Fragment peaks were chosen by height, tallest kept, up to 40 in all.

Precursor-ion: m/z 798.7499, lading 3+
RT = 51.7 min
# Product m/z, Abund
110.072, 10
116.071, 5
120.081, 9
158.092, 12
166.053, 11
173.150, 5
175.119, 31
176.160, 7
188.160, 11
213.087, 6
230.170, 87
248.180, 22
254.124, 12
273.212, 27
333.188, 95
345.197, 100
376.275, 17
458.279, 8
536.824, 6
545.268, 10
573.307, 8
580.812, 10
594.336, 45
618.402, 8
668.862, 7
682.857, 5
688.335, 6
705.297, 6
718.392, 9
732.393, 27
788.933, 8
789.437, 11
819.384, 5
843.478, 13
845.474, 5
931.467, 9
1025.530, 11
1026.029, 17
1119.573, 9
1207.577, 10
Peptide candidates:
1. (+229.16)-N(+0.98)LK(+229.16)QEDFELLC(+57.02)PDGTR (high, 99%)
Mods: a TMT 6/10/11-plex tag on the N-terminus, deamidation on N1, a TMT 6/10/11-plex tag on K3 and carbamidomethylation on C11; Matched intensity: 71%; Backbone bonds with an ion: 10 of 15
Fragment annotation: y1+ 175.12, y3+ 333.19, y5+ 545.27, y6+ 705.30, y8+ 931.47, y10+ 1207.58, y15++ 1025.53, b1+ 345.20, b2+ 458.28, b5++ 536.82, b6++ 594.34, b8++ 732.39, b9++ 788.93, b10++ 845.47, y1-NH3+ 158.09, int(PD) 213.09, immonium F 120.08, whole tag 230.17, b9++ 13C 789.44, y15++ 13C 1026.03

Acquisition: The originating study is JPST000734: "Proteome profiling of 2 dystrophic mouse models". Species of origin: Mus musculus. Experimental condition: strain: C57BL/6 background; material: tibialis anterior muscle; health: mixed: healthy and Duchenne muscular dystrophy models; time: 16 weeks of age; multiplexed genotypes: wild type, mdx, mdx52 (3 mice each); fraction: IEF fraction 12. Protease: trypsin. The peptide ions were fragmented by HCD; the mass spectrometer was Q Exactive.